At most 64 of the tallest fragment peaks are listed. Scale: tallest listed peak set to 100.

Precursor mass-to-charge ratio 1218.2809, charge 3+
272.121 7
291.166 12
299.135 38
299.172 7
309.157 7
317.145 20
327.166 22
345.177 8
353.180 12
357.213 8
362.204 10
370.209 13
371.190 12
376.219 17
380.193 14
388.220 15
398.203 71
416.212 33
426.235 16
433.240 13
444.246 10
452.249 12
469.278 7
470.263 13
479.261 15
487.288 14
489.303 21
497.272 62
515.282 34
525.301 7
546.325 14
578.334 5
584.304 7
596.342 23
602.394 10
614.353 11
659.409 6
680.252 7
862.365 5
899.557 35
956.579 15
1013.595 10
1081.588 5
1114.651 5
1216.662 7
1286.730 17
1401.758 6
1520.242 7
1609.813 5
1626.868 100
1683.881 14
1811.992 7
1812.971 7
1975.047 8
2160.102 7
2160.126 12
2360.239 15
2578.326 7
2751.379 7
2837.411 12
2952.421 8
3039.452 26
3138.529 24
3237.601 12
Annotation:
- 299.135: b4-H2O
- 299.172: int. IGQ
- 317.145: b4
- 345.177: int. SGTV
- 357.213: int. GTVV
- 376.219: y4
- 388.220: a5
- 398.203: b5-H2O
- 416.212: b5
- 487.288: a6
- 489.303: y5
- 497.272: b6-H2O
- 515.282: b6
- 596.342: b7-H2O
- 602.394: y6
- 614.353: b7
- 899.557: y9
- 1013.595: y10
- 1114.651: y11
- 1286.730: y13
- 1401.758: y14
- 1520.242: y29²⁺
- 1609.813: y16-NH3
- 1626.868: y16
- 1811.992: y17
- 1975.047: y18
- 2160.126: y20
- 2360.239: y22
- 2578.326: y24
- 2837.411: y27
- 2952.421: y28
- 3039.452: y29
- 3138.529: y30
- 3237.601: y31
What it could be: {"ASGTVVVSDSGDFASIGQYK[+57.0215]PQDATTNPSLILAASK": "75%", "other": "25%"}
Neutral mass: 3651.821 Da

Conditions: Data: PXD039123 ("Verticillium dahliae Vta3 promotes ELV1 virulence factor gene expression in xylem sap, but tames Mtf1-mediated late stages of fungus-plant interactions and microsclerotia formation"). The sample was prepared from Verticillium dahliae JR2. Proteins were digested with trypsin. Mass spectrometer: Q Exactive HF. Fragment m/z values are singly charged equivalents where a charge could be assigned, and as recorded otherwise.